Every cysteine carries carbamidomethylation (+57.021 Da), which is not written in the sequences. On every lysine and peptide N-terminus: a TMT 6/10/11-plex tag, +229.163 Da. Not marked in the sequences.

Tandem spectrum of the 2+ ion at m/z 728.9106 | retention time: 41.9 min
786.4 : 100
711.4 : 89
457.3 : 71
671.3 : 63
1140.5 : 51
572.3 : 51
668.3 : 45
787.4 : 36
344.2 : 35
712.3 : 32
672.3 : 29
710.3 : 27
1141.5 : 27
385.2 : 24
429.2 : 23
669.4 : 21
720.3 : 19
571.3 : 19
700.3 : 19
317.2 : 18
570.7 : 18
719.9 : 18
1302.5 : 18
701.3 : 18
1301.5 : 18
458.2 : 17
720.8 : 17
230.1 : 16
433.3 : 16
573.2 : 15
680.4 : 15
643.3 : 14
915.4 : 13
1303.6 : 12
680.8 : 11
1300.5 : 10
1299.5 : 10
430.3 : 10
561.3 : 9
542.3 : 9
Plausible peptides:
1. SPQEPQQGK (very high, 98%)
Modifications: only the fixed ones | Molecular formula: C57[13C]8H107N15[15N]2O20 | Precursor mass error: -1.4 ppm | Explained intensity: 39% | Bonds covered: 5 of 8 | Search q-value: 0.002 | Protein match: Lck-interacting transmembrane adapter 1 (LIME1, Q9H400) | Residues: 179-187 | Protein's organism: Homo sapiens | Measured neutral mass: 1455.807 Da | Order not shown by the fragments: P2-Q3, P5-Q6, G8-K9
Annotation:
b1: 317.2
y2: 433.3
b3: 542.3
y3: 561.3
y8++: 570.7
a4: 643.3
b4: 671.3
b4 isotope: 672.3
prec-H2O++: 719.9
y5: 786.4
y5 isotope: 787.4
y6: 915.4
y8: 1140.5
y8 isotope: 1141.5

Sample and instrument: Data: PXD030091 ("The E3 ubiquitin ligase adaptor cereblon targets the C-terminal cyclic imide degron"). Species listed for the study: Homo sapiens and Bos taurus. The sample: strain: MM.1S; material: cultured cells; extract: tryptic peptides, high-pH reversed-phase fraction; fraction: 8. Proteolytic enzyme: trypsin. MS instrument: Orbitrap Fusion Lumos | fragmentation: CID. Fragment masses are of low resolution, good to about 0.5 m/z.